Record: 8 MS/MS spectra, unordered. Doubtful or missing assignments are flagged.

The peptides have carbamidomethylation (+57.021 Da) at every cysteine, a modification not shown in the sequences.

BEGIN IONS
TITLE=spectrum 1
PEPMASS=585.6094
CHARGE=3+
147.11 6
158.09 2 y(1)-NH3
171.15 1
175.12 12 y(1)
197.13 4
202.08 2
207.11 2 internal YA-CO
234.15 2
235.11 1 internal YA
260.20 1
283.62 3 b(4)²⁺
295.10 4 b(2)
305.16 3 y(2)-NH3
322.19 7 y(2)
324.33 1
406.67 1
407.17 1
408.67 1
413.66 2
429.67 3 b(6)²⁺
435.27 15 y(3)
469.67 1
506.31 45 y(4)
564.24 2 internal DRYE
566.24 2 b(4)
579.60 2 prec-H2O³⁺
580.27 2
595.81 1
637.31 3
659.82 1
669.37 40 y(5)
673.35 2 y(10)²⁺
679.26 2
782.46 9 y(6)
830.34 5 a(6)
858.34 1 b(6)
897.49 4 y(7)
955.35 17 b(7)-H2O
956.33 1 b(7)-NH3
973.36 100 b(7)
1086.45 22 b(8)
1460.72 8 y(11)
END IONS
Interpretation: [Formyl]-EHDRYEDLYALFR
How sure: 85%
Modified residues: formylation on the N-terminus; Theoretical neutral mass: 1753.8060 Da; Taxon: Caenorhabditis elegans; Measured neutral mass: 1753.806 Da

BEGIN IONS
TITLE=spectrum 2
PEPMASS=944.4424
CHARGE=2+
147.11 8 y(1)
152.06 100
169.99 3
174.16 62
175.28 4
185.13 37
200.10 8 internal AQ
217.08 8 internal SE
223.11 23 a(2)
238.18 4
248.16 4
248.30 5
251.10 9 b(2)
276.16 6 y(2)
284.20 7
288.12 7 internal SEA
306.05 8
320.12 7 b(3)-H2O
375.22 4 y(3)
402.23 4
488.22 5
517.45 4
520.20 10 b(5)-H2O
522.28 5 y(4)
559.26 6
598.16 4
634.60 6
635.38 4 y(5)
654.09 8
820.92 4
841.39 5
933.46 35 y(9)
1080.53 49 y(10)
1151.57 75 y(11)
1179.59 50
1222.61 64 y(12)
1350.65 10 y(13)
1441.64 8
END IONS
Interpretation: SYSEAQAAFGD[Dehydrated]GSLFVEK
How sure: 50%
Also possible: SYSEAQAAFGDGS[Dehydrated]LFVEK (35%)
Localization is not certain.
Taxon: Caenorhabditis elegans; Measured neutral mass: 1886.870 Da

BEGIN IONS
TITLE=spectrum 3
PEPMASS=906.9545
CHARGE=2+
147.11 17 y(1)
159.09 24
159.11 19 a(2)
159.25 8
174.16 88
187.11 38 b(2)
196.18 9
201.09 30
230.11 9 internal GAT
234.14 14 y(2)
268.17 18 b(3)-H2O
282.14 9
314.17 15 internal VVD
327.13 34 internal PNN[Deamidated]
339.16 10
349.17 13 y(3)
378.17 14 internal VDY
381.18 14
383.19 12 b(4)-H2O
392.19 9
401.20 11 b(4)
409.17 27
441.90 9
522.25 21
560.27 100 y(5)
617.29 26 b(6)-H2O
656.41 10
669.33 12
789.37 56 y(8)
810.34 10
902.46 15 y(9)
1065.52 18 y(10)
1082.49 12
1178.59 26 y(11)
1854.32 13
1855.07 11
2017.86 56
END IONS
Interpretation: SVVDYALYIGATPNN[Deamidated]SK
How sure: 95%
Modified residues: deamidation on N15; Theoretical neutral mass: 1811.8941 Da; Taxon: Caenorhabditis elegans; Measured neutral mass: 1811.894 Da

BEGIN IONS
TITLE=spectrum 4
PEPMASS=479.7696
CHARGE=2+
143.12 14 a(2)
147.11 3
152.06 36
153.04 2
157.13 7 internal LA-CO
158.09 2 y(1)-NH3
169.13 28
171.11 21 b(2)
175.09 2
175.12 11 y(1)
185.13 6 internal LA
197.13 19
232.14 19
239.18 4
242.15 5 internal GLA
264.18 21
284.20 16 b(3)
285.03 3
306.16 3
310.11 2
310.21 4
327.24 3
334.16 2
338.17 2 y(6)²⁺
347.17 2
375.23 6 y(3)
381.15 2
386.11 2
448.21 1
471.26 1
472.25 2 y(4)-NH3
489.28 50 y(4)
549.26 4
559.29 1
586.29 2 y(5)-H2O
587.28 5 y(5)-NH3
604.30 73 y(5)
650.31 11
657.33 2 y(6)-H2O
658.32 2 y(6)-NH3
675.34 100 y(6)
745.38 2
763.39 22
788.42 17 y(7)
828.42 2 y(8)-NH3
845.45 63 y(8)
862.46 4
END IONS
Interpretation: LGLAN[Deamidated]NSIR
How sure: 99%
Modified residues: deamidation on N5; Theoretical neutral mass: 957.5243 Da; Taxon: Caenorhabditis elegans; Measured neutral mass: 957.525 Da

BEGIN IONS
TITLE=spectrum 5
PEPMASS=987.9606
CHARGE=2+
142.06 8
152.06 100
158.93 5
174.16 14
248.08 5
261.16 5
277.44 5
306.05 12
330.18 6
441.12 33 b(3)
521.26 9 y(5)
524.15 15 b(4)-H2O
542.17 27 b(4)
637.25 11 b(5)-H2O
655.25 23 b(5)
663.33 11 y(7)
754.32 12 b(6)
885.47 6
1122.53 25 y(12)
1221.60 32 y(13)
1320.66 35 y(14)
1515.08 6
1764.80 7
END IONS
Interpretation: [Formyl]-CHDTLVVDTATAAATSGEK
How sure: 40%
Measured neutral mass: 1973.907 Da

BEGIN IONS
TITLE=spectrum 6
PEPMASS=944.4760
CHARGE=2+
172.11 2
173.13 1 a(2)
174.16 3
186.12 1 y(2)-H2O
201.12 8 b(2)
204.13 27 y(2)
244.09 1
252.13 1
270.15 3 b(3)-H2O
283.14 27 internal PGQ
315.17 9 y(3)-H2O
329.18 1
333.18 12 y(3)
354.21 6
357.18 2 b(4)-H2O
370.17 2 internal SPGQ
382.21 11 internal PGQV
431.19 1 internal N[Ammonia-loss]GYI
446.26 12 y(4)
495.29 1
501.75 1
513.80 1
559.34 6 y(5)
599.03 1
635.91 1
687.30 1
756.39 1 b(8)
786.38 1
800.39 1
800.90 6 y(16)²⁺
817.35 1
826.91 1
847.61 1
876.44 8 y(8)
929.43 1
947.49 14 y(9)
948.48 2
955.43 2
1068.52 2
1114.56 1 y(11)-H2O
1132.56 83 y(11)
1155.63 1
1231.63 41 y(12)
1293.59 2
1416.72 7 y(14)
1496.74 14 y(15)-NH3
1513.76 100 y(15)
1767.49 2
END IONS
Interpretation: ISSSPGQVGQAN[Ammonia-loss]GYILEGK
How sure: 70%
Measured neutral mass: 1886.937 Da

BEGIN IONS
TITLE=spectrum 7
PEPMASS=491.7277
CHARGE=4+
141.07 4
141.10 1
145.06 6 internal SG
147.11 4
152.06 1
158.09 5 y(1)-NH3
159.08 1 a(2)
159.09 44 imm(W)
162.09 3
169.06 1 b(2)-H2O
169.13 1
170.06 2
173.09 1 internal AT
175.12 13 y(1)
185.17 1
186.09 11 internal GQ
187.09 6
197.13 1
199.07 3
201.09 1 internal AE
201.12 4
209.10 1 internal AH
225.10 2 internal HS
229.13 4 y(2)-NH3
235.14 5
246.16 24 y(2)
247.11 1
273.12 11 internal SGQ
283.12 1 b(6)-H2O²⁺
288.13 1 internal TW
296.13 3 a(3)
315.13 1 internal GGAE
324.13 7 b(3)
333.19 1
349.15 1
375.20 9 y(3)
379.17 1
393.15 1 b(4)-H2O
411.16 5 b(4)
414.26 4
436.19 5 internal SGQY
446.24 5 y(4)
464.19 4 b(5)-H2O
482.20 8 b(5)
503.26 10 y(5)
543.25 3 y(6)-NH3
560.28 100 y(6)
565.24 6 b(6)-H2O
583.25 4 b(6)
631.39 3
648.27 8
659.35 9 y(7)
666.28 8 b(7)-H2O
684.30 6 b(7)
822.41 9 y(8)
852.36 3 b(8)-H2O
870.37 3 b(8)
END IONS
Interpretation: N[Deamidated]AHSATTWSGQYVGGAEAR
How sure: 95%
Modified residues: deamidation on N1; Theoretical neutral mass: 1962.8820 Da; Taxon: Streptomyces avidinii; Measured neutral mass: 1962.882 Da

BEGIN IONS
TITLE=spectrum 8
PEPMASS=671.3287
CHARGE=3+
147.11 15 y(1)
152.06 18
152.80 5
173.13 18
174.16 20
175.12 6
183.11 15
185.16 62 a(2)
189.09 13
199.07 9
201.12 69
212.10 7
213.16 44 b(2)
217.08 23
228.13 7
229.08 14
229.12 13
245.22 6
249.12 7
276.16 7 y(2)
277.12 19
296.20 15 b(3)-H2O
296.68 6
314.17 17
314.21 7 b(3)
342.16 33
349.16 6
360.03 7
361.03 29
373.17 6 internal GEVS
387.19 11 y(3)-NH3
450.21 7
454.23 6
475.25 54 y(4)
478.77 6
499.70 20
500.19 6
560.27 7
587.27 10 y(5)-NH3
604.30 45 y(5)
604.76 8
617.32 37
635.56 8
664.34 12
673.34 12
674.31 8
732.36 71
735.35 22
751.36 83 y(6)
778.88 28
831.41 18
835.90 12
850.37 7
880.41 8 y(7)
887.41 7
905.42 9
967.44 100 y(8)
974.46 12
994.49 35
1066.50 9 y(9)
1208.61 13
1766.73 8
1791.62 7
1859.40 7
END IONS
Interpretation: LVTVTEN[Deamidated]GEVSEFEAQEK via the M+2 peak
How sure: 60%
Also possible: LVTVTENGEVSEFEAQEK via the M+3 peak (30%)
Either deamidation, or the instrument picked a heavier isotope.
Taxon: Caenorhabditis elegans; Measured neutral mass: 2010.964 Da (M+2 peak)

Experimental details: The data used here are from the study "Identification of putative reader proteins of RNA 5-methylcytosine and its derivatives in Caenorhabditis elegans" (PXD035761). Material from Caenorhabditis elegans was analysed. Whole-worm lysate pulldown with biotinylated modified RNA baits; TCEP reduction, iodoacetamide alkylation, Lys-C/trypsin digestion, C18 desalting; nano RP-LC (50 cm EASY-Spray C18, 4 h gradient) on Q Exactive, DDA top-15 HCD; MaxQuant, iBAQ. Digestion enzyme: trypsin. The peptides were measured on Q Exactive. The software merged each recognised isotope cluster into one peak at charge 1.